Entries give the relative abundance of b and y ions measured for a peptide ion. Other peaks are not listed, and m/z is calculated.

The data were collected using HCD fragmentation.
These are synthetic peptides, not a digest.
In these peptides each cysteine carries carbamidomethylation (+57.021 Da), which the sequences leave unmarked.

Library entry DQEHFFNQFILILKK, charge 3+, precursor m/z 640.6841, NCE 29
147.11 30 y_1
244.09 22 b_2
275.21 28 y_2
364.28 15 y_6 2+
388.29 22 y_3
437.81 17 y_7 2+
459.69 30 b_7 2+
501.38 37 y_4
510.19 13 b_4
523.72 61 b_8 2+
597.25 33 b_9 2+
614.46 100 y_5
653.80 13 b_10 2+
657.26 22 b_5
727.54 93 y_6
774.46 26 y_12 2+
804.33 15 b_6
838.98 24 y_13 2+
874.61 43 y_7
918.37 30 b_7
1046.43 70 b_8
1193.50 26 b_9

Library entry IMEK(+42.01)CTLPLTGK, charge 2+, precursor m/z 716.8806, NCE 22
147.11 3 y_1
204.13 26 y_2
245.13 20 b_2
305.18 21 y_3
374.17 12 b_3
418.27 3 y_4
515.32 100 y_5
530.30 16 y_9 2+
544.28 21 b_4
594.82 67 y_10 2+
628.40 14 y_6
660.34 38 y_11 2+
704.31 10 b_5
729.45 22 y_7
805.36 13 b_6
889.48 51 y_8
918.44 38 b_7
1059.59 26 y_9
1128.58 10 b_9
1188.63 38 y_10
1229.63 11 b_10
1286.65 1 b_11
1319.67 3 y_11

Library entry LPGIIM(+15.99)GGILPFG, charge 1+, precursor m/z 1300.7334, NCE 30
211.14 62 b_2
268.17 55 b_3
320.16 33 y_3
381.25 80 b_4
494.33 65 b_5
641.37 19 b_6
698.39 20 b_7
755.41 65 b_8
868.50 100 b_9
981.58 34 b_10
1225.70 22 b_12

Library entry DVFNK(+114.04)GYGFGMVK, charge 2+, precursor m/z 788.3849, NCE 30
147.11 15 y_1
215.10 22 b_2
246.18 13 y_2
362.17 7 b_3
377.22 5 y_3
434.24 16 y_4
476.21 5 b_4
550.78 14 y_9 2+
581.31 8 y_5
607.80 16 y_10 2+
638.33 35 y_6
681.34 29 y_11 2+
718.35 11 b_5
730.87 2 y_12 2+
775.37 1 b_6
801.40 19 y_7
858.42 100 y_8
938.44 2 b_7
1100.56 25 y_9
1142.53 2 b_9
1199.55 2 b_10
1214.60 21 y_10
1361.67 10 y_11

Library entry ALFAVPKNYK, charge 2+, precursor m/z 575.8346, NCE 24
147.11 4 y_1
185.13 21 b_2
310.18 2 y_2
325.19 2 y_5 2+
332.20 21 b_3
374.72 3 y_6 2+
403.23 33 b_4
410.24 6 y_7 2+
424.22 2 y_3
483.77 99 y_8 2+
502.30 17 b_5
540.32 13 y_9 2+
649.37 100 y_5
748.44 31 y_6
819.47 37 y_7
841.49 2 b_8
966.54 48 y_8
1004.56 7 b_9

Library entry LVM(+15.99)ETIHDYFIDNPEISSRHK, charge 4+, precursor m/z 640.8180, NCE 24
213.16 18 b_2
360.20 3 b_3
477.26 5 y_8 2+
534.28 3 y_9 2+
591.80 3 y_10 2+
614.34 5 y_5
619.97 3 y_15 3+
633.30 2 b_10 2+
648.34 3 y_11 2+
691.34 3 y_17 3+
721.87 5 y_12 2+
727.42 5 y_6
734.36 12 y_18 3+
747.35 3 b_12 2+
783.37 100 y_19 3+
803.40 3 y_13 2+
804.37 3 b_13 2+
805.39 2 b_20 3+
816.39 15 y_20 3+
860.92 5 y_14 2+

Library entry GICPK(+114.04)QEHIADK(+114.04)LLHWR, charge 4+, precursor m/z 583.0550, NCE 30
171.11 11 b_2
175.12 7 y_1
249.63 1 y_3 2+
331.14 9 b_3
361.20 9 y_2
468.26 3 y_10 3+
483.79 4 y_6 2+
498.26 15 y_3
511.28 3 y_11 3+
576.82 9 y_8 2+
611.34 11 y_4
633.36 8 y_9 2+
634.67 7 y_13 3+
667.03 100 y_14 3+
701.89 6 y_10 2+
720.37 45 y_15 3+
724.43 5 y_5
766.41 8 y_11 2+
830.44 7 y_12 2+
951.51 4 y_13 2+
966.56 4 y_6
1000.03 2 y_14 2+
1081.59 2 y_7
1152.63 6 y_8

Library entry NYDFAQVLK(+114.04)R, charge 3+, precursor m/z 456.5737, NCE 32
175.12 25 y_1
265.67 5 y_3 2+
278.11 19 b_2
315.21 2 y_4 2+
379.24 2 y_5 2+
393.14 14 b_3
414.76 2 y_6 2+
417.26 49 y_2
488.29 2 y_7 2+
530.34 100 y_3
540.21 9 b_4
611.25 9 b_5
629.41 66 y_4
739.30 3 b_6
757.47 21 y_5
828.51 13 y_6